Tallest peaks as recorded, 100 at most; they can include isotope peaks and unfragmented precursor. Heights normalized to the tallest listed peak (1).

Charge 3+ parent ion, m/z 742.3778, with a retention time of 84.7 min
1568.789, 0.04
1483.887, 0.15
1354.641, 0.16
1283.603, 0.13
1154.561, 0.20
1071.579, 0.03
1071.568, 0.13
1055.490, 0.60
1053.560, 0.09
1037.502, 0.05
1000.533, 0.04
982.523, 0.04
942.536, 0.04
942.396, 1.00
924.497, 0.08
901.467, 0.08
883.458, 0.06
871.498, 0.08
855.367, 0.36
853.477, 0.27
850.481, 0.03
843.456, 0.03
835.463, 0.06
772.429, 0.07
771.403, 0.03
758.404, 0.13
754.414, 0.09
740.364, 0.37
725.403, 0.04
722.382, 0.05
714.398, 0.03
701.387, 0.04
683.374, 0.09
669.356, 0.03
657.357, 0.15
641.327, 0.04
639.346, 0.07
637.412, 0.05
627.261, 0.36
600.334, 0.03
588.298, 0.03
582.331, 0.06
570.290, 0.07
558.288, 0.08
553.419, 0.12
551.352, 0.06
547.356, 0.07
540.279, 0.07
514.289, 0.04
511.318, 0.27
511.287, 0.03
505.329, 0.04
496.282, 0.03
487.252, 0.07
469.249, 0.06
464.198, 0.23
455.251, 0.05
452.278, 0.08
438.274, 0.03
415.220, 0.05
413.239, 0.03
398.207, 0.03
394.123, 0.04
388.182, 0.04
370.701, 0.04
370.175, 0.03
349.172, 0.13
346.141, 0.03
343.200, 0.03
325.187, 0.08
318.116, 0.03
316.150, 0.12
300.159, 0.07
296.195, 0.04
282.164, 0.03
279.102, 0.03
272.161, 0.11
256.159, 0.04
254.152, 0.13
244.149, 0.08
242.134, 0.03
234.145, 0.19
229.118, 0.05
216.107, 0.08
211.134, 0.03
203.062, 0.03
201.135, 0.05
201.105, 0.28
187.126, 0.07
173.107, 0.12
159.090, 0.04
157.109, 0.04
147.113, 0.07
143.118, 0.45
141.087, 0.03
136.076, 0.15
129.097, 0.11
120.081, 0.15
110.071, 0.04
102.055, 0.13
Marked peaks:
147.113	y1
234.145	y2
349.172	y3
464.198	y4
627.261	y5
855.367	y7
942.396	y8
1055.490	y9
1154.561	y10
1283.603	y11
1354.641	y12
1568.789	y14
272.161	b3
343.200	b4
558.288	b6
657.357	b7
758.404	b8
871.498	b9
942.536	b10
1071.568	b11
254.152	b3-H2O
325.187	b4-H2O
540.279	b6-H2O
639.346	b7-H2O
853.477	b9-H2O
1053.560	b11-H2O
143.118	a2
229.118	internal EV
316.150	internal ISD
388.182	internal TASQ
394.123	internal YDD
413.239	internal IAEV
415.220	internal TIAE
102.055	E immonium
136.076	Y immonium
Sequence: AVTASQVTIAEVISDLYDDSK [0.99]
Modifications: none
Precursor mass error: +0.2 ppm
Cleavages seen: 16 of 20
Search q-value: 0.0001
Neutral mass: 2224.112 Da
Stretches of unproven order: A1-T3, S5-Q6, D15-L16

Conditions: Digested with trypsin.